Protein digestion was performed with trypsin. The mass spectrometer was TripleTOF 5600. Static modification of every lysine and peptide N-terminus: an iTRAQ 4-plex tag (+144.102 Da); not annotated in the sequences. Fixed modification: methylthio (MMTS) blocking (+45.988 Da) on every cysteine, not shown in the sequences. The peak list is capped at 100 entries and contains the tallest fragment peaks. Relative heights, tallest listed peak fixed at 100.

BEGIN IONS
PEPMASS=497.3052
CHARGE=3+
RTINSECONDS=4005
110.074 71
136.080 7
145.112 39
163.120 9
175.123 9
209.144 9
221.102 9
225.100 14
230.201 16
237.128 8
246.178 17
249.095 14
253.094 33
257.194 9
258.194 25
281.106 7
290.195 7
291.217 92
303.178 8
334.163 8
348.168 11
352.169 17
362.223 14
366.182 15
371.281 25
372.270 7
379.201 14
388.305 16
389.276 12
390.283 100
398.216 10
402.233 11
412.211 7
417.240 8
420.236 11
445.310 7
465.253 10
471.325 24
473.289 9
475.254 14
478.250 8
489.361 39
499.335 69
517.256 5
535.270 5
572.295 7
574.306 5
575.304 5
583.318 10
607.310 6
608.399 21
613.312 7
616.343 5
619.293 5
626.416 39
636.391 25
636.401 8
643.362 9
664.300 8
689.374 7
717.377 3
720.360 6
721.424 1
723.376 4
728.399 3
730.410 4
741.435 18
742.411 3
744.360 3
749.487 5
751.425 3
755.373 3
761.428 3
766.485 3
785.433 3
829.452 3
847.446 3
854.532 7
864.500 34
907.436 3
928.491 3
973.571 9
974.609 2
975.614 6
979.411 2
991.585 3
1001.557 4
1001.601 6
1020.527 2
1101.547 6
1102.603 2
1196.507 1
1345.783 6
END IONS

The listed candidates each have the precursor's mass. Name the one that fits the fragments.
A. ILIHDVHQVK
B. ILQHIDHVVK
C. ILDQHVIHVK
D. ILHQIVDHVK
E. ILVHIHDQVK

Best fit: B

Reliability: 99%
Assigned peaks: 110.074 [immonium H]; 145.112 [whole tag]; 225.100 [int(DH-CO)]; 230.201 [a1]; 253.094 [int(DH)]; 258.194 [b1]; 291.217 [y1]; 362.223 [y5-H2O++]; 371.281 [b2]; 390.283 [y2]; 489.361 [y3]; 499.335 [b3]; 608.399 [y4-H2O]; 626.416 [y4]; 636.391 [b4]; 741.435 [y5]; 749.487 [b5]; 854.532 [y6]; 864.500 [b6]; 973.571 [y7-H2O]; 991.585 [y7]; 1001.557 [b7]; 1102.603 [y8-NH3]